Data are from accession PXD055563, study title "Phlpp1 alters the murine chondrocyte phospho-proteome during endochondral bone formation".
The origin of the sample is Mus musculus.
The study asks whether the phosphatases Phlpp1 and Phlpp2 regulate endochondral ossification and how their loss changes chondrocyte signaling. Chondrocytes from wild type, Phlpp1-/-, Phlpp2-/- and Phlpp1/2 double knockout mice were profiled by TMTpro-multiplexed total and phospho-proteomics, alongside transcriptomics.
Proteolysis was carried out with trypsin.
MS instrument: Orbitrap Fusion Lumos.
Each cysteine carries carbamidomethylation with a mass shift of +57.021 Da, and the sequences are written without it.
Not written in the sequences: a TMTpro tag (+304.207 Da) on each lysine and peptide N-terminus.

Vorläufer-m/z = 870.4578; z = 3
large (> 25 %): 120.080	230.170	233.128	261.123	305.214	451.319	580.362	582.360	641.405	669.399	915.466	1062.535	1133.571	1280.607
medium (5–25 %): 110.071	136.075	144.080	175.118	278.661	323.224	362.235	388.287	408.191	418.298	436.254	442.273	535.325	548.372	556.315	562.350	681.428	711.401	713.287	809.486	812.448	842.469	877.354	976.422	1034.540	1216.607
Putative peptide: HNIMDFAM(+15.99)PYFIQVMK
Match confidence: 0.99
Calculated mass: 2608.3501 Da | Mass error: +0.6 ppm | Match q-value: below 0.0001 | Neutral mass: 2608.352 Da | Order not fixed by the main ion series: M4-D5, P9-Y10, F11-I12
Fragment ions: 915.47 is b5 | 451.32 is y1 | 1133.57 is b7 | 669.40 is b3 | 120.08 is F immonium | 582.36 is y2 | 1062.54 is b6 | 305.21 is intact tag | 233.13 is int(PY-CO) | 1280.61 is b8 | 641.41 is a3 | 261.12 is int(PY) | 1034.54 is a6 | 681.43 is y3 | 556.32 is b2 | 278.66 is b2++ | 110.07 is H immonium | 136.08 is Y immonium | 408.19 is int(PYF) | 442.27 is b1 | 809.49 is y4 | 535.33 is y6++ | 1216.61 is b8-CH4SO